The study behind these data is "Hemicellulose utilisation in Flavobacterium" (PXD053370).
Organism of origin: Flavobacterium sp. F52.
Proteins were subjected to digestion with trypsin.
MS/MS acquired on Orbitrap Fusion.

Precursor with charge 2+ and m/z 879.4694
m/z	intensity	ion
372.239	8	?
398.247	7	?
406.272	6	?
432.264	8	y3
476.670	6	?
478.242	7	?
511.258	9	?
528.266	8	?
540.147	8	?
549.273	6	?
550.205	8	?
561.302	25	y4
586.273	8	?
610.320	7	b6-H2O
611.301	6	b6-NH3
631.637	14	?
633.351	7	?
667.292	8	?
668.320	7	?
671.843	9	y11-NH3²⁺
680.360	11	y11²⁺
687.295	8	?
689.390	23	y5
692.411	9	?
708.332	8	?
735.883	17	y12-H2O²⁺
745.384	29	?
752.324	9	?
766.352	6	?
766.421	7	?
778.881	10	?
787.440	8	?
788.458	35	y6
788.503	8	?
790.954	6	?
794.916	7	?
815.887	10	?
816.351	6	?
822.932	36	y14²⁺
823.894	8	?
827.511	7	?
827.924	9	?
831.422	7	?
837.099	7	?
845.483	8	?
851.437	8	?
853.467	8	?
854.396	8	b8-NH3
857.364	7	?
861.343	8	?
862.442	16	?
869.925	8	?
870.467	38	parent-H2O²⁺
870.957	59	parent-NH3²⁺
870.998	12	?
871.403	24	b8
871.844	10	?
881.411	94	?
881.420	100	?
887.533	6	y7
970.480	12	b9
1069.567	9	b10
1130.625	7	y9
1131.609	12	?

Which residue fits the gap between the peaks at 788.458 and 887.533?
Between the peaks lies a gap of 99.075, matching valine (V), for which the residue mass is 99.068.

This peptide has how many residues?
Residues: 15.

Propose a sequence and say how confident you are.
IGVETQNEVVKEEKR
ID confidence: 99%
Not ruled out: none